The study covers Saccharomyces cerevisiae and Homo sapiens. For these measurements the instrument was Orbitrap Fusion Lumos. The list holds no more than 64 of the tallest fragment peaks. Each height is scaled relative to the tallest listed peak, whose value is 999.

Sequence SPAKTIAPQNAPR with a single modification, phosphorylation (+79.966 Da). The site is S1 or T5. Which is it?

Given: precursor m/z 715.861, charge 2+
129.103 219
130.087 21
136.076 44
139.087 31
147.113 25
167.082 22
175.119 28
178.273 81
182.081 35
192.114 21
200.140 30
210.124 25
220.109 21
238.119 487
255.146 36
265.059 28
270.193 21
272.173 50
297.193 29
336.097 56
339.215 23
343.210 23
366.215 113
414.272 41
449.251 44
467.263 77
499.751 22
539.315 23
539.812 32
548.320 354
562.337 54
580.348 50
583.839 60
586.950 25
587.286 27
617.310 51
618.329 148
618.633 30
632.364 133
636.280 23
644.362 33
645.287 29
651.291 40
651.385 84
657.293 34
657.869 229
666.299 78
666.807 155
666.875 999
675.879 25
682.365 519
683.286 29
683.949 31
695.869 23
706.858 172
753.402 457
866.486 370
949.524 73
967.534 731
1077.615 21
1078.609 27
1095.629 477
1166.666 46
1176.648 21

ion(s): y10^2+ at 548.320, y9 at 967.534 and y10 at 1095.629 | fits: S1 | does not fit: T5. The modification is placed on S1, which gives S[Phospho]PAKTIAPQNAPR.

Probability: 99%
Fragment matches: 666.875 [prec-H3PO4^2+] | 967.534 [y9] | 682.365 [y6] | 238.119 [b3-H3PO4] | 1095.629 [y10] | 753.402 [y7] | 866.486 [y8] | 548.320 [y10^2+] | 706.858 [prec-H2O^2+] | 632.364 [y12^2+] | 366.215 [b4-H3PO4] | 651.385 [b7-H3PO4] | 467.263 [b5-H3PO4] | 949.524 [y9-H2O] | 583.839 [y11^2+] | 336.097 [b3] | 580.348 [b6-H3PO4] | 272.173 [y2] | 1166.666 [y11] | 414.272 [int(AKTI)] | 255.146 [y2-NH3] | 200.140 [int(AK)] | 297.193 [int(PAK)] | 265.059 [b2] | 175.119 [y1] | 1078.609 [y10-NH3] | 343.210 [y3] | 539.315 [y10-H2O^2+] | 167.082 [b2-H3PO4] | 1077.615 [y10-H2O]